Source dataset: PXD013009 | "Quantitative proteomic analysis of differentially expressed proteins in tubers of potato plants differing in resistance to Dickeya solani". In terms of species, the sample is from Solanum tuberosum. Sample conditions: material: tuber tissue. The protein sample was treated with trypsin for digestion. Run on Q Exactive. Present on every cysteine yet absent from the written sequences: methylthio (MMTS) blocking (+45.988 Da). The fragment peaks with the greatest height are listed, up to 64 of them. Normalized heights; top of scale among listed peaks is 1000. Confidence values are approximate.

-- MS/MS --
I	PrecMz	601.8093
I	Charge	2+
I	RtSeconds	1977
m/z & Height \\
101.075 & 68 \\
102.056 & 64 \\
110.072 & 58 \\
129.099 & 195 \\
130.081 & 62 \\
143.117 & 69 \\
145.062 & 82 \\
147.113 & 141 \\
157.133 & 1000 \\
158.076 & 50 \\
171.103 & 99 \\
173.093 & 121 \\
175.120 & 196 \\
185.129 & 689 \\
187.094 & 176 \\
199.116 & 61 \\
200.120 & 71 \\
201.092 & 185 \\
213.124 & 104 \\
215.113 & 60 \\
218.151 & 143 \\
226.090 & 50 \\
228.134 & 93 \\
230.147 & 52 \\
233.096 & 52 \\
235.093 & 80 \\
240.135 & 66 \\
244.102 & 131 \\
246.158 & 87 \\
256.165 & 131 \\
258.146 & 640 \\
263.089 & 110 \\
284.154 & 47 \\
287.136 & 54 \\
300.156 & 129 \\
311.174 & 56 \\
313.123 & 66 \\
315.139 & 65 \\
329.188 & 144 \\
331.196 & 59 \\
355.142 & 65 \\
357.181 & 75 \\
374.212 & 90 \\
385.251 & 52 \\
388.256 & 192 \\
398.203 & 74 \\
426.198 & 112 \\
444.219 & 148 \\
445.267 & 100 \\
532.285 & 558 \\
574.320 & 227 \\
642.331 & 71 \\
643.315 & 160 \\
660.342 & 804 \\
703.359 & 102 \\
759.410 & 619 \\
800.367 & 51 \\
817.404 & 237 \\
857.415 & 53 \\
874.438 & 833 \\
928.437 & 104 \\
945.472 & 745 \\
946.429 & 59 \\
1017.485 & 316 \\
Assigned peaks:
  175.120 y1 +R
  246.158 y2 +A
  374.212 y3 +Q
  532.285 y5 +SA
  660.342 y6 +Q
  759.410 y7 +V
  874.438 y8 +D
  945.472 y9 +A
  145.062 b2 +SG
  258.146 b3 +L
  329.188 b4 +A
  642.331 y6-18
  643.315 y6-17
  857.415 y8-17
  928.437 y9-17
  240.135 b3-18
  311.174 b4-18
  426.198 b5-18
  230.147 a3
  157.133 int(LA-28)
  185.129 int(LA)
  228.134 int(VQ)
  287.136 int(QSA)
  300.156 int(LAD)
  357.181 int(GLAD)
Proposed peptides:
1. SGLADVQSAQAR, 99%
Chemical formula: C48H83N17O19
Theoretical neutral mass: 1201.6051 Da
Error: -0.9 ppm
Explained intensity: 64%
Bonds covered: 9 of 11
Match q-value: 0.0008
From protein: STI1 domain-containing protein (KY290_035441, A0ABQ7U7W9)
Residues: 108-119
Taxon: Solanum tuberosum